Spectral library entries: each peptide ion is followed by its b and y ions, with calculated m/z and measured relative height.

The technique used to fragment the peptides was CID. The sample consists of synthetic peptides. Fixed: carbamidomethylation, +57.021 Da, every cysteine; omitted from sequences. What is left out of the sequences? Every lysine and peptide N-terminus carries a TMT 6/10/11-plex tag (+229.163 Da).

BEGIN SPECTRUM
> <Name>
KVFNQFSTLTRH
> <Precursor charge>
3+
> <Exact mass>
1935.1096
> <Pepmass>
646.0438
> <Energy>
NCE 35
• 294.218;91 = b1 2+
• 343.752;182 = b2 2+
• 417.286;182 = b3 2+
• 474.308;273 = b4 2+
• 526.310;364 = y4
• 538.337;455 = b5 2+
• 587.428;91 = b1
• 611.871;545 = b6 2+
• 625.817;364 = y10 2+
• 627.357;273 = y5
• 655.387;91 = b7 2+
• 705.911;182 = b8 2+
• 714.389;182 = y6
• 762.453;182 = b9 2+
• 812.977;182 = b10 2+
• 861.458;182 = y7
• 891.027;1000 = b11 2+
END SPECTRUM

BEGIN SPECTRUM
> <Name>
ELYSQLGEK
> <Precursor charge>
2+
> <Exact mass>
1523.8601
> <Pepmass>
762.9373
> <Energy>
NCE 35
• 359.213;630 = b1
• 376.276;870 = y1
• 472.297;560 = b2
• 505.318;130 = y2
• 527.293;10 = y7 2+
• 562.340;970 = y3
• 635.360;740 = b3
• 675.424;680 = y4
• 722.392;310 = b4
• 803.482;220 = y5
• 850.451;550 = b5
• 890.514;1000 = y6
• 963.535;650 = b6
• 1020.556;220 = b7
• 1053.578;850 = y7
• 1149.599;630 = b8
• 1166.662;780 = y8
END SPECTRUM

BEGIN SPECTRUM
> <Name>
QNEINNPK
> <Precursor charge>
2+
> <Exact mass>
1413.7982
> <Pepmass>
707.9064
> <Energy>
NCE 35
• 358.229;250 = b1
• 376.276;280 = y1
• 472.272;290 = b2
• 473.328;1000 = y2
• 587.371;230 = y3
• 601.314;690 = b3
• 701.414;380 = y4
• 714.398;190 = b4
• 814.498;400 = y5
• 828.441;460 = b5
• 942.484;890 = b6
• 943.541;280 = y6
• 1039.537;70 = b7
• 1057.584;420 = y7
END SPECTRUM

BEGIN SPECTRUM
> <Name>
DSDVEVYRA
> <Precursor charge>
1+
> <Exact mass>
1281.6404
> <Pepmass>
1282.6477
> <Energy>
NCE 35
• 409.219;20 = y3
• 508.288;230 = y4
• 547.256;180 = b3
• 637.330;30 = y5
• 646.325;70 = b4
• 736.399;960 = y6
• 775.367;190 = b5
• 851.426;50 = y7
• 874.436;140 = b6
• 938.458;1000 = y8
• 1037.499;160 = b7
• 1193.600;50 = b8
END SPECTRUM

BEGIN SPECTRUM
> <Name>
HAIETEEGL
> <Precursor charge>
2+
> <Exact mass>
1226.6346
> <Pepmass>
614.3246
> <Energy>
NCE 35
• 189.123;20 = y2
• 318.166;60 = y3
• 340.700;40 = b4 2+
• 367.229;40 = b1
• 391.224;40 = b5 2+
• 438.266;80 = b2
• 447.209;160 = y4
• 455.745;230 = b6 2+
• 520.267;870 = b7 2+
• 548.777;1000 = b8 2+
• 551.350;320 = b3
• 677.299;70 = y6
• 680.393;390 = b4
• 781.441;200 = b5
• 790.383;20 = y7
• 861.420;20 = y8
• 910.483;350 = b6
• 1039.526;60 = b7
• 1096.547;30 = b8
END SPECTRUM